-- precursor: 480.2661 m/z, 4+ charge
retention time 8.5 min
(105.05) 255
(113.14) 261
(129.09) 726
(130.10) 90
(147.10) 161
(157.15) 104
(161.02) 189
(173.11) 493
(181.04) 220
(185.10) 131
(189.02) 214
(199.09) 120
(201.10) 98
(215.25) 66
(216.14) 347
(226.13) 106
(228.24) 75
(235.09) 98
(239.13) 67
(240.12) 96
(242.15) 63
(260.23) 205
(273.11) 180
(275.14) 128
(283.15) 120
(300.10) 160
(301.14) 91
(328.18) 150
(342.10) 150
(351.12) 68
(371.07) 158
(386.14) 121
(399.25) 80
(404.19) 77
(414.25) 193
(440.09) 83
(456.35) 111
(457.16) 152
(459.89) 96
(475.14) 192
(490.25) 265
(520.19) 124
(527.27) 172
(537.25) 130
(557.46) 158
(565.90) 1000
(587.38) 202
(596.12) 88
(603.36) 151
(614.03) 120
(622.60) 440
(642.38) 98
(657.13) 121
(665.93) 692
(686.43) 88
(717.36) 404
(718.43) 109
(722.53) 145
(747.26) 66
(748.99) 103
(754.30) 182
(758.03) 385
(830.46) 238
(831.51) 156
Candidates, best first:
1) SQGMALSLGDKINLSQKK (99%)
Theoretical neutral mass: 1917.0353 Da
Cleavages seen: 14 of 17
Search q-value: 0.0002
Observed mass: 1917.035 Da
Order taken from the database: S1-Q2, D10-K11, S15-Q16
Peak assignments: 129.09 = y1-H2O; 147.10 = y1; 216.14 = b2; 273.11 = b3; 275.14 = y2; 404.19 = b4; 457.16 = b5-H2O; 475.14 = b5; 490.25 = y4; 537.25 = y9++; 565.90 = y10++; 603.36 = y5; 622.60 = y11++; 665.93 = y12++; 717.36 = y6; 718.43 = y6 13C; 722.53 = y13++; 758.03 = y14++; 830.46 = y7; 831.51 = y7 13C

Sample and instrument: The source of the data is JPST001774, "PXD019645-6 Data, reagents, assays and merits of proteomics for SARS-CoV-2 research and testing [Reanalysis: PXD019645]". The data also support Vero E6 genome annotation and spectral libraries for DIA and PRM assays of viral proteins. The protease here was trypsin. Instrument = Orbitrap Fusion Lumos. Fragments were measured at unit resolution, so match them within 0.5 m/z.